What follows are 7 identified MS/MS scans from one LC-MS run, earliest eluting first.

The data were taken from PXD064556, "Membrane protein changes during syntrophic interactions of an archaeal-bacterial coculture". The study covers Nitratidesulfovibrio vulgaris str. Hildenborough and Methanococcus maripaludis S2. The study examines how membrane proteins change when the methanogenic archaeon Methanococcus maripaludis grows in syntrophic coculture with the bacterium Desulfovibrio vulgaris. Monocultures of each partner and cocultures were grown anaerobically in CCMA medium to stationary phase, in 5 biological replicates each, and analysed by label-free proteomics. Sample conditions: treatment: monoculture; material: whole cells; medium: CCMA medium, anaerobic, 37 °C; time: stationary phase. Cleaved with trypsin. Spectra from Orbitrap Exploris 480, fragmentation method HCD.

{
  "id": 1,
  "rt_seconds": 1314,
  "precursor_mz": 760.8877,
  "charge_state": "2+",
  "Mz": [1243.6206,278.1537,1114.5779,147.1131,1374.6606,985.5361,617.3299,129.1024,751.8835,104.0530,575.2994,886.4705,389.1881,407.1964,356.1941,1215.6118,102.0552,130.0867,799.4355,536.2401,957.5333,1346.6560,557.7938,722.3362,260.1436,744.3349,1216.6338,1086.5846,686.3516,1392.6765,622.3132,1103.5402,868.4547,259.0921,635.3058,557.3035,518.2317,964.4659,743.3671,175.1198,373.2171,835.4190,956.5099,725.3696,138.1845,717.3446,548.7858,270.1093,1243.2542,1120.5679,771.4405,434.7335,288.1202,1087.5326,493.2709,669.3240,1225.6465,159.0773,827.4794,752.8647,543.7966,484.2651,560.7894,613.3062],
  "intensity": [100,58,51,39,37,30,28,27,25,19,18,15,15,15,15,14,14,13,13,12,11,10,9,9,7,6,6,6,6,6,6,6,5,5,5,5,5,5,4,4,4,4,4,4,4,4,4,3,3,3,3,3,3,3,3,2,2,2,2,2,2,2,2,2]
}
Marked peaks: 147.1131 = y1 +K; 278.1537 = y2 +M; 407.1964 = y3 +E; 536.2401 = y4 +E; 635.3058 = y5 +V; 722.3362 = y6 +S; 835.4190 = y7 +L; 964.4659 = y8 +E; 1120.5679 = y9 +R; 560.7894 = y9^2+; 617.3299 = y10^2+ +I; 725.3696 = y12^2+ +SE; 159.0773 = b2 +AS; 288.1202 = b3 +E; 557.3035 = b5 +IR; 686.3516 = b6 +E; 799.4355 = b7 +L; 886.4705 = b8 +S; 985.5361 = b9 +V; 493.2709 = b9^2+; 1114.5779 = b10 +E; 557.7938 = b10^2+; 1243.6206 = b11 +E; 622.3132 = b11^2+; 1374.6606 = b12 +M; 129.1024 = y1-18; 130.0867 = y1-17; 260.1436 = y2-18; 389.1881 = y3-18; 518.2317 = y4-18; 1103.5402 = y9-17; 1216.6338 = y10-17; 270.1093 = b3-18; 669.3240 = b6-17; 868.4547 = b8-18; 434.7335 = b8-18^2+; 484.2651 = b9-18^2+; 548.7858 = b10-18^2+; 613.3062 = b11-18^2+; 771.4405 = a7; 957.5333 = a9; 1086.5846 = a10; 751.8835 = precursor-18^2+; 259.0921 = int. EE; 102.0552 = Imm-E; 104.0530 = Imm-M
First choice: ASEIRELSVEEMK (0.99)

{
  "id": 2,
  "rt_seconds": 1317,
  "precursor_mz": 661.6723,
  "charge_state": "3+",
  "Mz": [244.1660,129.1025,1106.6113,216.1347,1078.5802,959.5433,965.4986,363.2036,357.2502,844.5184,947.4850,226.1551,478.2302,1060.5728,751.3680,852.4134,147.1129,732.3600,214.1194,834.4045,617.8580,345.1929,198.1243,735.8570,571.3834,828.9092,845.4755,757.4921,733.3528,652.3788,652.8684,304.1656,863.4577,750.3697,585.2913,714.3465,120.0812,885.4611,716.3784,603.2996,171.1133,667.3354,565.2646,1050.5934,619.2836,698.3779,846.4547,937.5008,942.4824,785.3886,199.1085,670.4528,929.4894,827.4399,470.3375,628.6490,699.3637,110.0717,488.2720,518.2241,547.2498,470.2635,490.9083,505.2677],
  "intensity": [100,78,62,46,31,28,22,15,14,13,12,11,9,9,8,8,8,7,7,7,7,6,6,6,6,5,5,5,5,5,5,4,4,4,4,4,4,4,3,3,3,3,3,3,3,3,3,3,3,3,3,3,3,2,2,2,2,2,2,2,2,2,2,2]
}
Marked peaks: 147.1129 = y1 +K; 505.2677 = y4 +SDR; 699.3637 = y6 +GH; 667.3354 = y12^2+; 735.8570 = y13^2+ +H; 785.3886 = y14^2+ +V; 828.9092 = y15^2+ +S; 885.4611 = y16^2+ +L; 942.4824 = y17^2+ +N; 628.6490 = y17^3+; 214.1194 = b2 +VN; 129.1025 = y1-18; 488.2720 = b9-18^2+; 110.0717 = Imm-H; 120.0812 = Imm-F
First choice: VNLSVHTLEGFSGHSDRK (0.90)
Likely co-fragmented peptide: SKFDSSVTIIPK, charge 2, m/z 661.37; its peaks: 216.1347 = b2; 244.1660 = y2; 357.2502 = y3; 363.2036 = b3; 470.3375 = y4; 478.2302 = b4; 565.2646 = b5; 571.3834 = y5; 670.4528 = y6; 751.3680 = b7; 844.5184 = y8; 852.4134 = b8; 959.5433 = y9; 965.4986 = b9; 1078.5802 = b10; 1106.6113 = y10

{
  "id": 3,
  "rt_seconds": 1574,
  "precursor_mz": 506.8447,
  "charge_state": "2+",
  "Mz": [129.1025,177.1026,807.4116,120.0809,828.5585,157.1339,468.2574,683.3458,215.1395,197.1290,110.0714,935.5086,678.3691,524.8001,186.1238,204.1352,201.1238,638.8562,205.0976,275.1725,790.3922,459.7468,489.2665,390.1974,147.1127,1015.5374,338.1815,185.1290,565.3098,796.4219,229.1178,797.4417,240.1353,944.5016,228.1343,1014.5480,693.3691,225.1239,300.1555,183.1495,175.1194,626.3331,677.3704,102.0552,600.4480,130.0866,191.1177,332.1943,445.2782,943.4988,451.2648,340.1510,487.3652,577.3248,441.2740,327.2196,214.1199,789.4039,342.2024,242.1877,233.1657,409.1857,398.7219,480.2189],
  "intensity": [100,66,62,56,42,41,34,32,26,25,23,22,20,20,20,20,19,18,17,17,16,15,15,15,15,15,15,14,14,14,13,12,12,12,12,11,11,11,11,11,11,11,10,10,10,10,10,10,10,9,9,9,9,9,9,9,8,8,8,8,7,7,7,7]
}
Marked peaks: 147.1127 = y1 +K; 487.3652 = y4 +VLK; 600.4480 = y5 +I; 828.5585 = y7 +DL; 185.1290 = b2 +AI; 300.1555 = b3 +D; 129.1025 = y1-18; 130.0866 = y1-17; 157.1339 = a2
First choice: AIDLIVLKK (0.90)

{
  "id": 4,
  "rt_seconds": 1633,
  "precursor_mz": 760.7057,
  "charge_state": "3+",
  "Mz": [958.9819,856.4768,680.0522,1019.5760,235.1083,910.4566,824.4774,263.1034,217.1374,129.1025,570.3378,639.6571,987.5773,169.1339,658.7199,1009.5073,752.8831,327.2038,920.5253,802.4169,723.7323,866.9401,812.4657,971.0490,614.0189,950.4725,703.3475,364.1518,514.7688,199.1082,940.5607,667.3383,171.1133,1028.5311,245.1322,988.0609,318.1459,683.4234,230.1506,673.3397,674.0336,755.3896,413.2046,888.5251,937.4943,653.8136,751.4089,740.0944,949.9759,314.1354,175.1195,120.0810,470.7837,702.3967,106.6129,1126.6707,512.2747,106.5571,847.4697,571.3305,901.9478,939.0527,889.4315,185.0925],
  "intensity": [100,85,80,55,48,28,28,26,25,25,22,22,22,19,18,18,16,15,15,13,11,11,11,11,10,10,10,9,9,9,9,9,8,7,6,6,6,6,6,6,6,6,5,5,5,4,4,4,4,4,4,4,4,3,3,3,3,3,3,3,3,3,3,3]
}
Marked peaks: 175.1195 = y1 +R; 1028.5311 = y7; 514.7688 = y7^2+; 653.8136 = y9^2+ +YD; 703.3475 = y10^2+ +V; 752.8831 = y11^2+ +V; 802.4169 = y12^2+ +V; 866.9401 = y13^2+ +E; 910.4566 = y14^2+ +S; 958.9819 = y15^2+ +P; 639.6571 = y15^3+; 1009.5073 = y16^2+ +T; 673.3397 = y16^3+; 263.1034 = b2 +DF; 364.1518 = b3 +T; 901.9478 = y14-17^2+; 949.9759 = y15-18^2+; 950.4725 = y15-17^2+; 235.1083 = a2; 314.1354 = int. PSE; 413.2046 = int. PSEV; 512.2747 = int. PSEVV; 120.0810 = Imm-F
First choice: DFTPSEVVVYDKYENRYR (0.99)
Likely co-fragmented peptide: LMPTKPLVM[Oxidation]ESVKEIPQLGR, charge 3, m/z 761.43; its peaks: 245.1322 = b2; 570.3378 = y5; 571.3305 = b5; 683.4234 = y6; 812.4657 = y7; 940.5607 = y8

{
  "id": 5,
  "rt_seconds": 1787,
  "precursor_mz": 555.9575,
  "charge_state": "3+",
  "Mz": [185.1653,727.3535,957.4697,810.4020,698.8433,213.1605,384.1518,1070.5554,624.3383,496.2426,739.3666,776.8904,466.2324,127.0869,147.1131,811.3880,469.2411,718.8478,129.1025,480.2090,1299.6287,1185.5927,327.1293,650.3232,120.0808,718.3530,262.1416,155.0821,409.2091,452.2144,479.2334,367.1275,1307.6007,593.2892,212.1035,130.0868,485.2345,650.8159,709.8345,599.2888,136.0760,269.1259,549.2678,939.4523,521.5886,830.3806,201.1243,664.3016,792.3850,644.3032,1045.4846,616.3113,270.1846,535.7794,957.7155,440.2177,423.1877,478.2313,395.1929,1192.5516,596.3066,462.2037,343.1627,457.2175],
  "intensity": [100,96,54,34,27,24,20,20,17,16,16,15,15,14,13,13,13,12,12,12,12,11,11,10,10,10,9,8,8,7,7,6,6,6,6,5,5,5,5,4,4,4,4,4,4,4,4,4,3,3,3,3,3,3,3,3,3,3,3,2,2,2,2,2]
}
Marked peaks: 147.1131 = y1 +K; 262.1416 = y2 +D; 409.2091 = y3 +F; 496.2426 = y4 +S; 624.3383 = y5 +K; 739.3666 = y6 +D; 810.4020 = y7 +A; 957.4697 = y8 +F; 479.2334 = y8^2+; 1070.5554 = y9 +L; 535.7794 = y9^2+; 1185.5927 = y10 +D; 593.2892 = y10^2+; 1299.6287 = y11 +N; 650.3232 = y11^2+; 698.8433 = y12^2+ +P; 466.2324 = y12^3+; 727.3535 = y13^2+ +G; 776.8904 = y14^2+ +V; 213.1605 = b2 +LV; 270.1846 = b3 +G; 596.3066 = b6 +PND; 129.1025 = y1-18; 130.0868 = y1-17; 478.2313 = y4-18; 792.3850 = y7-18; 939.4523 = y8-18; 718.3530 = y13-18^2+; 718.8478 = y13-17^2+; 185.1653 = a2; 127.0869 = int. GP-28; 155.0821 = int. GP; 212.1035 = int. PN; 269.1259 = int. GPN; 327.1293 = int. PND; 343.1627 = int. NDL; 384.1518 = int. GPND; 440.2177 = int. PNDL; 120.0808 = Imm-F
First choice: LVGPNDLFADKSFDK (0.99)

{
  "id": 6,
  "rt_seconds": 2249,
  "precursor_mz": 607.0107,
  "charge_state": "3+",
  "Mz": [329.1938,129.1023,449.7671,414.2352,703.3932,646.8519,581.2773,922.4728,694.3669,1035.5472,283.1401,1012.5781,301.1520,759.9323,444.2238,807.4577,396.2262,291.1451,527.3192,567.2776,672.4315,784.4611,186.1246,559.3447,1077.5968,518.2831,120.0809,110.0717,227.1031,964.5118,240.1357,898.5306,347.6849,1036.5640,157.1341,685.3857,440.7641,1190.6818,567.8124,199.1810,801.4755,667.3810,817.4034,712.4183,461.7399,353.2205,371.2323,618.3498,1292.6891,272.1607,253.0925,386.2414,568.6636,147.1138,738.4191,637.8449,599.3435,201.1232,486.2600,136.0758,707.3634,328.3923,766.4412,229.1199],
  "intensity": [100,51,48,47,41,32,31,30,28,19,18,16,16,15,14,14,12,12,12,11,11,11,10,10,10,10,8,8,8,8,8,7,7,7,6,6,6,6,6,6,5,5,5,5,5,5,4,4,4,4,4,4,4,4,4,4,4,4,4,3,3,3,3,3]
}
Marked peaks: 329.1938 = y3 +PGR; 444.2238 = y4 +D; 581.2773 = y5 +H; 291.1451 = y5^2+; 694.3669 = y6 +L; 347.6849 = y6^2+; 807.4577 = y7 +I; 922.4728 = y8 +D; 461.7399 = y8^2+; 1035.5472 = y9 +I; 518.2831 = y9^2+; 567.8124 = y10^2+ +V; 618.3498 = y11^2+ +T; 1292.6891 = y12 +G; 646.8519 = y12^2+; 703.3932 = y13^2+ +L; 759.9323 = y14^2+ +I; 568.6636 = y16^3+ +GK; 301.1520 = b3 +DGK; 414.2352 = b4 +I; 527.3192 = b5 +L; 685.3857 = b7 +GT; 784.4611 = b8 +V; 1012.5781 = b10 +ID; 637.8449 = y12-18^2+; 283.1401 = b3-18; 396.2262 = b4-18; 667.3810 = b7-18; 766.4412 = b8-18; 440.7641 = b9-17^2+; 386.2414 = a4; 186.1246 = int. GK; 201.1232 = int. TV; 229.1199 = int. ID; 253.0925 = int. HD; 272.1607 = int. LGT; 371.2323 = int. LGTV; 110.0717 = Imm-H
First choice: DGKILGTVIDILHDPGR (0.99)

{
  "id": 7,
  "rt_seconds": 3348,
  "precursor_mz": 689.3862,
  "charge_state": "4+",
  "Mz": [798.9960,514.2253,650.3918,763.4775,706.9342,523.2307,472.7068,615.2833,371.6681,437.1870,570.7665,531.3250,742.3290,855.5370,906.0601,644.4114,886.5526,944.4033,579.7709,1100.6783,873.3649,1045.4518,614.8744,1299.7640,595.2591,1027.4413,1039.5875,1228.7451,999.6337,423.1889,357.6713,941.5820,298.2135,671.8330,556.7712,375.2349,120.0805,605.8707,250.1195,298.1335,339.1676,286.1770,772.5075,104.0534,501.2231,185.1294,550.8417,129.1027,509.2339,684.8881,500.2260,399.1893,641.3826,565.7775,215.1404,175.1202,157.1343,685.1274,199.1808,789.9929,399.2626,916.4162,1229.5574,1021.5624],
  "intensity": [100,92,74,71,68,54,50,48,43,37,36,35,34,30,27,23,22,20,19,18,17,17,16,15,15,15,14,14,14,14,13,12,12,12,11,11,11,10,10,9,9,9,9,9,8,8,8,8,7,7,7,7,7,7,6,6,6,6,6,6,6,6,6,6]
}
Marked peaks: 175.1202 = y1 +R; 375.2349 = y3 +TV; 531.3250 = y5 +GV; 644.4114 = y6 +I; 772.5075 = y7 +K; 886.5526 = y8 +N; 999.6337 = y9 +L; 1100.6783 = y10 +T; 550.8417 = y10^2+; 1228.7451 = y11 +Q; 614.8744 = y11^2+; 1299.7640 = y12 +A; 650.3918 = y12^2+; 706.9342 = y13^2+ +I; 763.4775 = y14^2+ +L; 798.9960 = y15^2+ +A; 855.5370 = y16^2+ +L; 906.0601 = y17^2+ +T; 941.5820 = y18^2+ +A; 595.2591 = b5; 298.1335 = b5^2+; 742.3290 = b6 +F; 371.6681 = b6^2+; 873.3649 = b7 +M; 437.1870 = b7^2+; 944.4033 = b8 +A; 472.7068 = b8^2+; 1045.4518 = b9 +T; 523.2307 = b9^2+; 579.7709 = b10^2+ +L; 615.2833 = b11^2+ +A; 671.8330 = b12^2+ +L; 605.8707 = y11-18^2+; 641.3826 = y12-18^2+; 789.9929 = y15-18^2+; 1027.4413 = b9-18; 514.2253 = b9-18^2+; 570.7665 = b10-18^2+; 916.4162 = a8; 684.8881 = precursor-18^4+; 685.1274 = precursor-17^4+; 157.1343 = int. LA-28; 185.1294 = int. LA; 215.1404 = int. TL; 286.1770 = int. ATL; 298.2135 = int. LAL; 399.2626 = int. TLAL; 104.0534 = Imm-M; 120.0805 = Imm-F
First choice: DRHGEFMATLALIAQTLNKIGVTVR (0.99)